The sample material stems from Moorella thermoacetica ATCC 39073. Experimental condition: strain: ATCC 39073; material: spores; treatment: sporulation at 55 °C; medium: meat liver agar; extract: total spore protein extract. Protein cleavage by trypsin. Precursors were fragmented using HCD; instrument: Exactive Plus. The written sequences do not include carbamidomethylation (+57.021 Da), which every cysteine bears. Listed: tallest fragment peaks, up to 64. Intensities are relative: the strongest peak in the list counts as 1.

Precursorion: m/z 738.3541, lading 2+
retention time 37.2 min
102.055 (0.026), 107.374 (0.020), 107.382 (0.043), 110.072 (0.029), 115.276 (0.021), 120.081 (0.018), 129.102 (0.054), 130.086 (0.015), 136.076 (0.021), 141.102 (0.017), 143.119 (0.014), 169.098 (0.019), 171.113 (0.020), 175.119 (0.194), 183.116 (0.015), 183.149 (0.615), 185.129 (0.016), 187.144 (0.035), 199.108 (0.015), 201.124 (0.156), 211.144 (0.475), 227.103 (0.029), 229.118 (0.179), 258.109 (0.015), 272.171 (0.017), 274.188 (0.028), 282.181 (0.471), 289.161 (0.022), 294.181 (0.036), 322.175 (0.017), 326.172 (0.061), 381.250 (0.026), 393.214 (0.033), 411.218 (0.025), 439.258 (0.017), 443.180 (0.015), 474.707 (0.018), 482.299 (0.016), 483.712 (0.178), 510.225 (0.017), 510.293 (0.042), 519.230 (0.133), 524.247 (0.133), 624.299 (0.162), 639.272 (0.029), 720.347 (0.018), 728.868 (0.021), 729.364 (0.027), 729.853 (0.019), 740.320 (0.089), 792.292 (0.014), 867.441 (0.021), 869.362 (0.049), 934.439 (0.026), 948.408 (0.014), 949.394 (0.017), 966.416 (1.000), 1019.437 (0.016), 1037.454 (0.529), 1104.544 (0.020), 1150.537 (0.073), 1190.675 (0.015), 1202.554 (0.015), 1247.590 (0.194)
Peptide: VEPIAPETDAYDR
Estimated probability: 0.99
Other candidates: -
Modified residues: none
Chemical formula: C64H98N16O24
Precursor error: -0.2 ppm
Share of listed intensity explained: 88%
Bond coverage: 9 of 12
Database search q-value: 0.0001
Protein's organism: Moorella thermoacetica
Precursor neutral mass: 1474.694 Da
Order not shown by the fragments: V1-E2, A10-D12
Marked peaks: y8 (966.416), int(PI-28) (183.149), y9 (1037.454), int(PI) (211.144), int(PIA) (282.181), y11 (1247.590), y1 (175.119), b2 (229.118), y8^2 (483.712), y11^2 (624.299), a2 (201.124), y9^2 (519.230), y4 (524.247), y6 (740.320), y10 (1150.537), b3 (326.172), y7 (869.362), b5 (510.293), int(EP) (227.103), y5 (639.272), imm. E (102.055), imm. Y (136.076), int(AP) (169.098), y8-18^2 (474.707), y9-18^2 (510.225), b4 (439.258), int(AP-28) (141.102), y8-17 (949.394), y9-18 (1019.437), a5 (482.299), int(IA) (185.129), int(PETD) (443.180), int(EP-28) (199.108), y8-18 (948.408)